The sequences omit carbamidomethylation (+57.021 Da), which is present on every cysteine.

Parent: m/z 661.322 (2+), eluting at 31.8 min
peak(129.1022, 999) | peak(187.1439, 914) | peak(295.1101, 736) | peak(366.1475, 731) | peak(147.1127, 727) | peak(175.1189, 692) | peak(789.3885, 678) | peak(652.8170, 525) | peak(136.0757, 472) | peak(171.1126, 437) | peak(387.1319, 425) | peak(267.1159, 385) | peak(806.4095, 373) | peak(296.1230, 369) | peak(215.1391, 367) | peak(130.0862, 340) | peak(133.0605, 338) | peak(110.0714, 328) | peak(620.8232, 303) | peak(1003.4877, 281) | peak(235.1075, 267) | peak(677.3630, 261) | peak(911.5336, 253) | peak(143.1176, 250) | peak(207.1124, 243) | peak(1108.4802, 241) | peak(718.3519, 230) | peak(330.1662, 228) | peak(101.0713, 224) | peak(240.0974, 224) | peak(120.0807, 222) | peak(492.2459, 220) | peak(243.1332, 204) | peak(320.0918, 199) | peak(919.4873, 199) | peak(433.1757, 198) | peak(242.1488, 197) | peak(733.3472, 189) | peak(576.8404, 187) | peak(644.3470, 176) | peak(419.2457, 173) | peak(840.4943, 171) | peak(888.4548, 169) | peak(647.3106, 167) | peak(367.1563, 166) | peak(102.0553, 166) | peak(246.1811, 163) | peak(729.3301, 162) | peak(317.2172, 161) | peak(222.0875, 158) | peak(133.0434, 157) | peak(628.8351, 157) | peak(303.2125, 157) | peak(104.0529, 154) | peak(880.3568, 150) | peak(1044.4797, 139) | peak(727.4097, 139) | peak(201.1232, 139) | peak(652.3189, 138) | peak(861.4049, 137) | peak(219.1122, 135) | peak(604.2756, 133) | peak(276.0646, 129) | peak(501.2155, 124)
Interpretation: IGM[+15.9949]DVAASEFHK selected as M+1 [90%] / ELAFQADEDRK [5%]
Another sequence also explains some of the peaks.
PTMs: oxidation on M3 | Bond coverage: 8 of 11 | Residues whose order the peaks leave open: S8-H11
Identified fragments (first sequence): {"102.0553": "imm E", "104.0529": "imm M", "110.0714": "imm H", "120.0807": "imm F", "129.1022": "y1-H2O", "130.0862": "y1-NH3", "143.1176": "a2", "147.1127": "y1", "171.1126": "b2", "242.1488": "int. VAA", "320.0918": "int. GM[+15.9949]D", "433.1757": "b4", "604.2756": "y11++", "647.3106": "y5", "718.3519": "y6", "789.3885": "y7", "888.4548": "y8", "1003.4877": "y9"}
Looks chimeric with: QQM[+15.9949]IETQMAVK, charge 2, m/z 661.83; its peaks: y2 246.1811, y3 317.2172, y6 677.3630, y7 806.4095, y8 919.4873

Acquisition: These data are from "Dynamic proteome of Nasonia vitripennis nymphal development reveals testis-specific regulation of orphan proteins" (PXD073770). Material from Nasonia vitripennis was analysed. The proteins underwent trypsin digestion. The mass spectrometer was Q Exactive HF.